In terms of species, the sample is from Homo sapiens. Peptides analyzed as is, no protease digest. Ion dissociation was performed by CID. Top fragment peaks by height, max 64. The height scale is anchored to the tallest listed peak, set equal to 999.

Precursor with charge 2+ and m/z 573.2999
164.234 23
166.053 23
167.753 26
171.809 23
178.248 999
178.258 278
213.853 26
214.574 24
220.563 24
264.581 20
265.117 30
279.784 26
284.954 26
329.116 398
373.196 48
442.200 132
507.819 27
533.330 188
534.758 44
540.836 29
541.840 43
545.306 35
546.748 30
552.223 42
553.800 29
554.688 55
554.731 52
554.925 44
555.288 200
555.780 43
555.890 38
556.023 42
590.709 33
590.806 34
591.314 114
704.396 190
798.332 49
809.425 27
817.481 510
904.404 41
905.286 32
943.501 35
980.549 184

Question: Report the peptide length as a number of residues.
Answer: It has 9 residues.

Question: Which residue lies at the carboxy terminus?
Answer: Methionine [M].

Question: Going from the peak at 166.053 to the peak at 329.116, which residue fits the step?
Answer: The separation is 163.063, consistent with tyrosine (Y) at residue mass 163.063.

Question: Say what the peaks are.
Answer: {"166.053": "y1", "265.117": "y2-CH4SO", "329.116": "y2", "442.200": "y3", "555.288": "y4", "591.314": "b5", "704.396": "b6", "817.481": "b7", "904.404": "y7", "980.549": "b8"}

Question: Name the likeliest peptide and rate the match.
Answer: KIYDALIYM[Oxidation], very high, 99%

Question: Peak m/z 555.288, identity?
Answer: At m/z 555.288 the ion is y4, which denotes the last 4 residues (LIYM), charge 1+.

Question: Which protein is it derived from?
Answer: Serine/threonine-protein kinase ATR (ATR, Q13535), residues 568 to 576.